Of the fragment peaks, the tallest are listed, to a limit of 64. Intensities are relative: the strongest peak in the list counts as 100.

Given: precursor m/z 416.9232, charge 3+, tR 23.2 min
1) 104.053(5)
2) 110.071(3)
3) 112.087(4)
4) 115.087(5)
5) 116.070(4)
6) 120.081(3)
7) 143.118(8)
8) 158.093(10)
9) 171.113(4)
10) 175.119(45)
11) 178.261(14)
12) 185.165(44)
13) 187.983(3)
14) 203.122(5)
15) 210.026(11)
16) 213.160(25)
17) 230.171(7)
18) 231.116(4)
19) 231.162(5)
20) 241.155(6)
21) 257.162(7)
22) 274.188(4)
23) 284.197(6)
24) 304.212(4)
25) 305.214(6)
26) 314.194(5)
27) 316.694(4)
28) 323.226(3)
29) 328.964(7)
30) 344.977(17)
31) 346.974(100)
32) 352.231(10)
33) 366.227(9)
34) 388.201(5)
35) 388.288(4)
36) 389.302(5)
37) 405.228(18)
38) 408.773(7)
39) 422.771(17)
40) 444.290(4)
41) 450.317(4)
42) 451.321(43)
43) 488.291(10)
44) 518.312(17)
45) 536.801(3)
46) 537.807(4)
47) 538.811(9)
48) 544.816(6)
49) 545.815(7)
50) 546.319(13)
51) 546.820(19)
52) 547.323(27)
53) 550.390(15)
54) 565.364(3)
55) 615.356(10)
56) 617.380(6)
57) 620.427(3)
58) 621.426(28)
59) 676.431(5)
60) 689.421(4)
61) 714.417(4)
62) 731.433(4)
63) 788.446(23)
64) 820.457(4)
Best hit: (tmtpro)-RGNVIMVR
Estimated probability: 99%
Elemental formula: C47[13C]7H98N16[15N]2O13S; Theoretical neutral mass: 1247.7457 Da; Cleavages seen: 6 of 7; Order not shown by the fragments: G2-N3
Matched peaks: 104.053: immonium M; 112.087: immonium R-NH3; 158.093: y1-NH3; 175.119: y1; 231.162: b1++; 257.162: y2-NH3; 274.188: y2; 305.214: whole tag; 316.694: b3++; 366.227: b4++; 388.201: y3-NH3; 405.228: y3; 422.771: b5++; 488.291: b6++; 518.312: y4; 615.356: b3-NH3; 617.380: y5; 714.417: b4-NH3; 788.446: y7

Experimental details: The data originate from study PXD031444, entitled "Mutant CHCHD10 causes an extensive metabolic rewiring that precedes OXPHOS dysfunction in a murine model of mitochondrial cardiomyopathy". Material from Mus musculus was analysed. Experimental condition: material: heart. enzyme=trypsin. Fragmentation was carried out by HCD, with Orbitrap Fusion Lumos as the instrument.